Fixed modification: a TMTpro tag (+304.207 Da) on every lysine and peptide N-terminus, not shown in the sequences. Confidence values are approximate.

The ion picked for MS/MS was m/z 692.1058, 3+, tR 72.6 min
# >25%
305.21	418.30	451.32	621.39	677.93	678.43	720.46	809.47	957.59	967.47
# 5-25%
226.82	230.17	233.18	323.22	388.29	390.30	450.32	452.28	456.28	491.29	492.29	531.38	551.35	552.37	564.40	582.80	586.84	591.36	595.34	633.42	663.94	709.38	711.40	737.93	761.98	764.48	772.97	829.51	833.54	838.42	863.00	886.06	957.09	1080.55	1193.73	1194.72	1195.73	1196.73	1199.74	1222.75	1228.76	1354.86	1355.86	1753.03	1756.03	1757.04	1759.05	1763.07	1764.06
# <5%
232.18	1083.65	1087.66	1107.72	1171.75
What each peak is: {"cleaved tag": 305.21, "a1": 390.30, "b1": 418.30, "y1": 451.32, "b2": 531.38, "y2": 552.37, "b5^2": 621.39, "y6^2": 633.42, "b6^2": 677.93, "b6^2 isotope": 678.43, "internal YDK": 711.40, "y4": 720.46, "b8^2": 761.98, "b4": 809.47, "y5": 833.54, "b6": 1354.86, "b6 isotope": 1355.86}
Ranking: {"LLYDKLPATK": "99%"}
Modifications: only the fixed ones
Formula: C79[13C]21H167N15[15N]6O24
Intensity explained: 48%
Bond coverage: 7 of 9
Protein match: beta-lactamase (Bd3212, Q6MIE8)
Protein positions: 197-206
Protein's organism: Bdellovibrio bacteriovorus
Neutral mass: 2073.296 Da
Order taken from the database: Y3-D4, P7-A8

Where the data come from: Species sampled: Bdellovibrio bacteriovorus HD100. The sample: strain: HD100 and K-12 MG1655; material: cell pellet; genotype: wild type; medium: Ca/HEPES buffer. Digest: trypsin. The instrument in this experiment was Orbitrap Fusion Lumos.